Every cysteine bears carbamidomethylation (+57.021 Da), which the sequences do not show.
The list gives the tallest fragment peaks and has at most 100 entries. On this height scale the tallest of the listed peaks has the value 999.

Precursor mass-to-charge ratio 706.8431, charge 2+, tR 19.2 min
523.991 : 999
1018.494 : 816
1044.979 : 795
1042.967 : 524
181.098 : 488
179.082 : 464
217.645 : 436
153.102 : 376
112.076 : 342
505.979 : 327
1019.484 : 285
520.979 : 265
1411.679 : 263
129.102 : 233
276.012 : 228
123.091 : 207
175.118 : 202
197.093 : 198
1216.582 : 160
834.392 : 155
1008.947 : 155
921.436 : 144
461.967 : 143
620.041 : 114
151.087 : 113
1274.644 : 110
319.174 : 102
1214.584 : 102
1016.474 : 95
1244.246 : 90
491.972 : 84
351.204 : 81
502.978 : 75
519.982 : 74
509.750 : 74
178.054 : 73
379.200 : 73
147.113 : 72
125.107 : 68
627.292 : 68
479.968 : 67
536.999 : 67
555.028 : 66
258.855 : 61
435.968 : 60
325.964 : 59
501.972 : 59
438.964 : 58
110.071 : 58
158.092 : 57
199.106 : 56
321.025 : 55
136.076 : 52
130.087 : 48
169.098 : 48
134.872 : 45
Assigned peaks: 175.118 = y1 +R; 319.174 = y3 +SG; 834.392 = y9; 921.436 = y10 +S; 1018.494 = y11 +P; 509.750 = y11++; 1216.582 = y13 +PT; 197.093 = b2 +[Acetyl]-PG; 158.092 = y1-NH3; 179.082 = b2-H2O; 112.076 = a1; 169.098 = a2
Possible identities:
#1 [Acetyl]-PGPTPSGTNVGSSGR | good, 90%
Modifications: acetylation on the N-terminus
Error: +1.8 ppm
Matched intensity: 26%
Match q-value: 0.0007
Neutral mass: 1411.672 Da
Residues the ladder does not order: P1-G2, P3-T4, G7-S12, S13-G14

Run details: The biological source of the sample is Mus musculus. Label-free proteomics of mouse lymphatic endothelial cells and primary dendritic cells treated with IFN-gamma with or without the biogenic amine 3-HKA. Lysates were fractionated by 1D gel into bands and analysed in triplicate to find pathways that 3-HKA changes. The sample: extract: total cell lysate, 1D gel bands. The protease here was trypsin. Run on Q Exactive.